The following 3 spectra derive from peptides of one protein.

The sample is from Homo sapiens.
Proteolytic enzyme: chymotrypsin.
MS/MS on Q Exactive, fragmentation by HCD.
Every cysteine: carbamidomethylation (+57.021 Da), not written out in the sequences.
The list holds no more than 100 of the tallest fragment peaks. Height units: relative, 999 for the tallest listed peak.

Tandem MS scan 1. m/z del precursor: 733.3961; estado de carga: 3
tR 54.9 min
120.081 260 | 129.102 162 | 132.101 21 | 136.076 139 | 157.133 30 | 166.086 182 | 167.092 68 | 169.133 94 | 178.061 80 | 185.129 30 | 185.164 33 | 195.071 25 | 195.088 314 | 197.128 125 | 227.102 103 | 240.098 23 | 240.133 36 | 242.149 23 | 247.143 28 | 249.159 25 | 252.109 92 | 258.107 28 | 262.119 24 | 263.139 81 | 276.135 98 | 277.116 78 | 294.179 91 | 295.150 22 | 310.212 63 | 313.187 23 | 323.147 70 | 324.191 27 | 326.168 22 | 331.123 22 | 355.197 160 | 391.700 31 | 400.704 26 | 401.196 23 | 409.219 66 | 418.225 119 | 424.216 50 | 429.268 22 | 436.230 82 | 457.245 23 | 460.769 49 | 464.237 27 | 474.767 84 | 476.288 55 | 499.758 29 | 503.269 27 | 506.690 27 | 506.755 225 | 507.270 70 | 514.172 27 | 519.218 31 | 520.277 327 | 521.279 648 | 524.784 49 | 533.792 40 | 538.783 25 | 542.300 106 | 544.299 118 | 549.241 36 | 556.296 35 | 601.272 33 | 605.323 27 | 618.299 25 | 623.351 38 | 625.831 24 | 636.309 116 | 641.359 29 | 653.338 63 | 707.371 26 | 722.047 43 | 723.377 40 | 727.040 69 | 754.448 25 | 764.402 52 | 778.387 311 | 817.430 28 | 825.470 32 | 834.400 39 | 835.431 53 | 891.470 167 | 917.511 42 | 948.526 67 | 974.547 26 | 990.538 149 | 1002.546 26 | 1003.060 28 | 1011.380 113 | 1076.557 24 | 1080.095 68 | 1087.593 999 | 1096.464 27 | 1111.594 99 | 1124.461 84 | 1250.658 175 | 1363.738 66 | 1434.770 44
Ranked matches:
* GHGALAEKALYPVIPRDFPF 99%
Marked peaks: 1087.593 (y9), 195.088 (b2), 778.387 (y6), 120.081 (Imm-F), 166.086 (y1), 1250.658 (y10), 891.470 (y7), 990.538 (y8), 136.076 (Imm-Y), 197.128 (internal-PV), 418.225 (b9^2), 544.299 (y9^2), 636.309 (b7), 1111.594 (b11), 169.133 (internal-PV-CO), 252.109 (b3), 474.767 (b10^2), 436.230 (b5), 263.139 (y2), 323.147 (b4), 507.270 (b6), 167.092 (a2), 948.526 (b10), 1363.738 (y11), 409.219 (b9-H2O^2), 310.212 (internal-PVI), 476.288 (internal-KALY), 764.402 (b8), 1434.770 (y12), 556.296 (b11^2), 157.133 (internal-AL-CO), 185.129 (internal-AL), 817.430 (b9-H2O), 1002.546 (y18^2), 618.299 (b7-H2O), 625.831 (y10^2), 242.149 (internal-GAL), 313.187 (internal-GALA), 295.150 (a4)

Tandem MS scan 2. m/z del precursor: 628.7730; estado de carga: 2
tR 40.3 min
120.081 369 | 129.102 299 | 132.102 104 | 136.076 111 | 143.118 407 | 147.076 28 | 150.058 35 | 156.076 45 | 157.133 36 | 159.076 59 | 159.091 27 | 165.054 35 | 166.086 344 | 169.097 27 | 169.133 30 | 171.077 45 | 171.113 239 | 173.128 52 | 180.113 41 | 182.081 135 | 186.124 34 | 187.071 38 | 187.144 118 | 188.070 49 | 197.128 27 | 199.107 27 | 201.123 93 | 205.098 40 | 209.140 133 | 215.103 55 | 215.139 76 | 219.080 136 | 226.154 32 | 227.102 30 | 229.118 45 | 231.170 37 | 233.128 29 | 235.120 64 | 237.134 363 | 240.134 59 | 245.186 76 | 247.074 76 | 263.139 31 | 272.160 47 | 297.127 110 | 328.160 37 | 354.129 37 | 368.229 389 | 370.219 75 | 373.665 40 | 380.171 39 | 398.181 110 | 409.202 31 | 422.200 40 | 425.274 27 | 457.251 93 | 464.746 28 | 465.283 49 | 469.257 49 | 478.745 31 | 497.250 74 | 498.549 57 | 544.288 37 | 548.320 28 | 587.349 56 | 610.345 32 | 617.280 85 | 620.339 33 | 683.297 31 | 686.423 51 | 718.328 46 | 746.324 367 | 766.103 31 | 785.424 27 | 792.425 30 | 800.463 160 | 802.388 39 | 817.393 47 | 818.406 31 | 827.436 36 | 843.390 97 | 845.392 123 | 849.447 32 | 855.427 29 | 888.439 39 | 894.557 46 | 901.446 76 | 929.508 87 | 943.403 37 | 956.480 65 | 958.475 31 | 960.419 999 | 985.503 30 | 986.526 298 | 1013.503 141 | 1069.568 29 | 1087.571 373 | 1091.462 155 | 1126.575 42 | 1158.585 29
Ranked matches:
* RNVSCEVDMF 99%
Marked peaks: 960.419 (b8), 120.081 (Imm-F), 746.324 (b6), 166.086 (y1), 1091.462 (b9), 845.392 (b7), 297.127 (y2), 457.251 (b4), 617.280 (b5), 370.219 (b3), 817.393 (a7), 718.328 (a6), 373.665 (b6^2)

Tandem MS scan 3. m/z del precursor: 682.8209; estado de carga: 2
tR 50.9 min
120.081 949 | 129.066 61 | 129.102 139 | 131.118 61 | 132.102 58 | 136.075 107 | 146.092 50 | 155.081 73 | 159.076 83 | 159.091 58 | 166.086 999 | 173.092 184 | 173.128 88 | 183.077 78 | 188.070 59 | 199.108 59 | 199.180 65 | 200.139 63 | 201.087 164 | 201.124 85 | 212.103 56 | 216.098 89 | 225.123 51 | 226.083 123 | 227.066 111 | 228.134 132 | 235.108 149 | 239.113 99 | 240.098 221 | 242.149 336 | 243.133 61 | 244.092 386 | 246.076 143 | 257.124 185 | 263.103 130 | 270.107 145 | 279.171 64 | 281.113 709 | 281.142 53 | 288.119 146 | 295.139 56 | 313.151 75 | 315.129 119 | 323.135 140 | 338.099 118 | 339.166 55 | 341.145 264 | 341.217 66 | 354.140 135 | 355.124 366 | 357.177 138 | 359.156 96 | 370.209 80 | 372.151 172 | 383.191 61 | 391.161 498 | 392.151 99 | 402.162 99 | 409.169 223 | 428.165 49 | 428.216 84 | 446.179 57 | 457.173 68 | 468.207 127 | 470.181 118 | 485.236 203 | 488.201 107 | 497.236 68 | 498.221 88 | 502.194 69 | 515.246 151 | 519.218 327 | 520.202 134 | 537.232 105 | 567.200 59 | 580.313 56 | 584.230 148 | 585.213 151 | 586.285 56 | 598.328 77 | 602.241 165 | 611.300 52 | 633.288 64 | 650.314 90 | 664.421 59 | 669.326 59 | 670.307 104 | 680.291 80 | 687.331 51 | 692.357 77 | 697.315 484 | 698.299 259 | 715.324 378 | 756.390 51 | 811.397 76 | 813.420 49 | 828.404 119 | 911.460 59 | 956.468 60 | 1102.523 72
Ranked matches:
* EASAENILQQDF 99%
Marked peaks: 166.086 (y1), 120.081 (Imm-F), 281.113 (y2), 391.161 (y3-H2O), 697.315 (b7-H2O), 244.092 (internal-EN), 715.324 (b7), 242.149 (internal-LQ), 519.218 (y4-H2O), 341.145 (b4-H2O), 698.299 (b7-NH3), 409.169 (y3), 485.236 (internal-LQQD), 257.124 (internal-QQ), 173.092 (a2), 372.151 (internal-QQD), 602.241 (b6), 201.087 (b2), 585.213 (b6-NH3), 584.230 (b6-H2O), 288.119 (b3), 270.107 (b3-H2O), 357.177 (internal-ENI), 520.202 (y4-NH3), 228.134 (internal-NI), 263.103 (y2-H2O), 226.083 (internal-EN-H2O), 828.404 (b8), 315.129 (internal-AEN), 488.201 (b5), 537.232 (y4), 402.162 (internal-SAEN), 359.156 (b4), 650.314 (y5), 216.098 (internal-EN-CO), 428.216 (internal-AENI), 159.076 (internal-AS), 370.209 (internal-LQQ), 183.077 (b2-H2O), 341.217 (internal-NIL), 633.288 (y5-NH3), 200.139 (internal-NI-CO), 956.468 (b9), 339.166 (internal-ENI-H2O), 687.331 (a7)

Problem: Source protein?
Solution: Polyribonucleotide nucleotidyltransferase 1, mitochondrial (PNPT1, Q8TCS8).

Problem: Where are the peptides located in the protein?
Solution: EASAENILQQDF (230-241), RNVSCEVDMF (368-377), GHGALAEKALYPVIPRDFPF (449-468).

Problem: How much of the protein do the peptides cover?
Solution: The coverage comes to 42 of 783 residues, or 5%.